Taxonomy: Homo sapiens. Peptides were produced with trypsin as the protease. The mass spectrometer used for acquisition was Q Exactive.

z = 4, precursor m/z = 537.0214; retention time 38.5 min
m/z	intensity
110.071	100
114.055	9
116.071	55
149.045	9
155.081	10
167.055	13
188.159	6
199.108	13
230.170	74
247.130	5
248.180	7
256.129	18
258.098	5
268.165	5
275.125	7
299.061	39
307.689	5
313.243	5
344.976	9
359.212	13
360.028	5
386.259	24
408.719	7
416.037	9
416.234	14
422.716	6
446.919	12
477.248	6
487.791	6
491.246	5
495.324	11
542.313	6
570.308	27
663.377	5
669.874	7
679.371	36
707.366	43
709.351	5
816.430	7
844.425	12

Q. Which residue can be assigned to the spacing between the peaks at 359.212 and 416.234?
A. The residue matching the gap of 57.022 is glycine (G), residue mass 57.021.

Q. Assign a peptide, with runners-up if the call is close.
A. {"[TMT6plex]-EGPGHHHK[TMT6plex]PGLGEGT[Phospho]P": "99%"}

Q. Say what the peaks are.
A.
- 110.071: Imm-H
- 116.071: y1
- 155.081: int(GP)
- 199.108: y2-H3PO4
- 230.170: intact tag
- 247.130: int(HH-CO)
- 256.129: y3-H3PO4
- 268.165: int(PGL)
- 275.125: int(HH)
- 359.212: b1
- 416.234: b2
- 422.716: b6++
- 446.919: b8+++
- 491.246: b7++
- 495.324: int(HK[TMT6plex])
- 542.313: a4
- 570.308: b4
- 669.874: b8++
- 679.371: a5
- 707.366: b5
- 709.351: y8-H3PO4
- 816.430: y14-H3PO4++
- 844.425: b6

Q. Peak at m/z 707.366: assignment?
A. That's b5 at m/z 707.366, in other words the first 5 residues (EGPGH), charge 1+.